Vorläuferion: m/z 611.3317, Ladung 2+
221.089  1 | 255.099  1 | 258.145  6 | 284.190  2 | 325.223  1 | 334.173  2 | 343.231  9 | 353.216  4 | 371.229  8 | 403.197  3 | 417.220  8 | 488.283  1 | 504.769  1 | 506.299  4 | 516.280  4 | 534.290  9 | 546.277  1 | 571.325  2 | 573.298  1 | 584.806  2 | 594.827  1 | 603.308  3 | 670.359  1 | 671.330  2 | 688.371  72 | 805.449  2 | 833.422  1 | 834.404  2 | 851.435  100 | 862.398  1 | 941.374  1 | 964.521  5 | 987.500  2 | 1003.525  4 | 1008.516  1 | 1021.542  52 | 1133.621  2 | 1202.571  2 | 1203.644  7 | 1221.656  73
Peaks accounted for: 417.220 y3 +NQR, 688.371 y5 +GK(hib), 851.435 y6 +Y, 964.521 y7 +L, 1021.542 y8 +G, 258.145 b3 +SLG, 371.229 b4 +L, 534.290 b5 +Y, 805.449 b7 +GK(hib), 834.404 y6-NH3, 353.216 b4-H2O, 516.280 b5-H2O, 573.298 b6-H2O, 343.231 a4, 506.299 a5, 1221.656 p, 334.173 internal-GLY
Assignment: SLGLYGK(hib)NQR (confidence 90%)
PTMs: hydroxyisobutyrylation on K7
Elemental formula: C53H88N16O17
Precursor error: -2.0 ppm
Share of listed intensity explained: 88%
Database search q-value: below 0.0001
Neutral mass: 1220.649 Da
Residues whose order the peaks leave open: S1-L2, G6-K7, N8-R10

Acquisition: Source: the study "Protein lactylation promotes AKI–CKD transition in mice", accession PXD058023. The sample material stems from Mus musculus. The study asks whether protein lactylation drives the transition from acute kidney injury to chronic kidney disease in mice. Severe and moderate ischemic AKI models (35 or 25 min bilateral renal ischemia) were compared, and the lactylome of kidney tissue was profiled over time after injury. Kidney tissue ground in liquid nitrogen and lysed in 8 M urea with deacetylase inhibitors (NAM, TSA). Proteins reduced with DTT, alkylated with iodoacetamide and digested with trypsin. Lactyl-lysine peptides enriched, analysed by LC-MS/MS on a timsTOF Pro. The enzyme used for digestion was trypsin. For these measurements the instrument was timsTOF Pro. Where isotope peaks gave a fragment's charge, it was converted to its singly charged m/z.